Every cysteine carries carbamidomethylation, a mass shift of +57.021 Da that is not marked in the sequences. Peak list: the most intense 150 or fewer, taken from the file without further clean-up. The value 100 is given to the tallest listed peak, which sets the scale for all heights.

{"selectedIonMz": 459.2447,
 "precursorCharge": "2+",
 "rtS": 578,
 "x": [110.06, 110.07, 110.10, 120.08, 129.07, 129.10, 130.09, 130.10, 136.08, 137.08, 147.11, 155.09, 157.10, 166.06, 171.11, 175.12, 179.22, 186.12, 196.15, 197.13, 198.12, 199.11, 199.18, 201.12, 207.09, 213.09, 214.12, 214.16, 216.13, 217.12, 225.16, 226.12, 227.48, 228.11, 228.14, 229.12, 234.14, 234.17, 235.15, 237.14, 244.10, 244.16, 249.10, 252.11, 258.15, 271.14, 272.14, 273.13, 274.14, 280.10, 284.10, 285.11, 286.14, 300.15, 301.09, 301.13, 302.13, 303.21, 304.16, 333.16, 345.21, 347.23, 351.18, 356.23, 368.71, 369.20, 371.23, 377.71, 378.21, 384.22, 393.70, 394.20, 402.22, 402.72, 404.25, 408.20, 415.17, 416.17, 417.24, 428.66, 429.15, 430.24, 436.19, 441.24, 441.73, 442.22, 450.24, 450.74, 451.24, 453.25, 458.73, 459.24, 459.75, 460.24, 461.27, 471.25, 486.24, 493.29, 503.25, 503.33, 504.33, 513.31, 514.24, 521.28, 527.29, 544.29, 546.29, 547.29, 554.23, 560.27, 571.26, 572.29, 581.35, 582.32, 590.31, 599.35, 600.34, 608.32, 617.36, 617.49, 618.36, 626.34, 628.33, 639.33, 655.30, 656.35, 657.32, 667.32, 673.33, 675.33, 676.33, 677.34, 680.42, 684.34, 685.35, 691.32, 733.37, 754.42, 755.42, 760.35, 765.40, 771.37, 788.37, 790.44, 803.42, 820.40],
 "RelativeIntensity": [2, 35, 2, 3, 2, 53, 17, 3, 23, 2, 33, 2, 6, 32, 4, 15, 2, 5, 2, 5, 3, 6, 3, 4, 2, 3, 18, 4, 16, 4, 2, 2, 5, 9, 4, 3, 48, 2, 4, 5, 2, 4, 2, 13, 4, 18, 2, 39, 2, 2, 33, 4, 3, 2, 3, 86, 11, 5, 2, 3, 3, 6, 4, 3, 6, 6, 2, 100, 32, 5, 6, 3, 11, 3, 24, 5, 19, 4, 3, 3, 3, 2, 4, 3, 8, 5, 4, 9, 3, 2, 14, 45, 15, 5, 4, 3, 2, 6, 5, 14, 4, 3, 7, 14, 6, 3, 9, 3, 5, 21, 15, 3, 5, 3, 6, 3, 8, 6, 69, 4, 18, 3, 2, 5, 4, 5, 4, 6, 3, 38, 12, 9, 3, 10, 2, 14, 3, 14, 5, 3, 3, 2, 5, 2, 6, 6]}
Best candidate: YHNVGLSK (prob. 0.99)
Theoretical neutral mass: 916.4767 Da | Share of listed intensity explained: 63% | Bond coverage: 7 of 7 | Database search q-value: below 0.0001 | Taxon: Bos taurus | Measured neutral mass: 916.475 Da | Order taken from the database: none
Assigned peaks: 147.11 y1, 234.14 y2, 347.23 y3, 404.25 y4, 617.36 y6, 754.42 y7, 377.71 y7^2, 301.13 b2, 415.17 b3, 514.24 b4, 571.26 b5, 286.14 b5^2, 684.34 b6, 771.37 b7, 129.10 y1-H2O, 130.09 y1-NH3, 216.13 y2-H2O, 217.12 y2-NH3, 599.35 y6-H2O, 600.34 y6-NH3, 368.71 y7-H2O^2, 369.20 y7-NH3^2, 554.23 b5-NH3, 667.32 b6-NH3, 273.13 a2, 486.24 a4, 656.35 a6, 450.24 precursor-H2O^2, 459.24 precursor^2, 157.10 internal-VG, 171.11 internal-GL, 186.12 internal-NV-CO, 201.12 internal-LS, 214.12 internal-NV, 252.11 internal-HN, 258.15 internal-GLS, 271.14 internal-NVG, 351.18 internal-HNV, 408.20 internal-HNVG, 110.07 imm(H), 136.08 imm(Y), 130.10 y1-H2O M+1, 137.08 imm(Y) M+1, 235.15 y2 M+1, 274.14 a2 M+1, 302.13 b2 M+1, 378.21 y7^2 M+1, 416.17 b3 M+1, 459.75 precursor^2 M+1, 460.24 precursor^2 M+2, 618.36 y6 M+1, 685.35 b6 M+1, 755.42 y7 M+1

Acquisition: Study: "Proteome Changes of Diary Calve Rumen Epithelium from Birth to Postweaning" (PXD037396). Organism: Bos taurus. Sample details: strain: Holstein; material: rumen epithelium. The peptides come from proteins digested with trypsin. Acquisition: HCD on Q Exactive HF.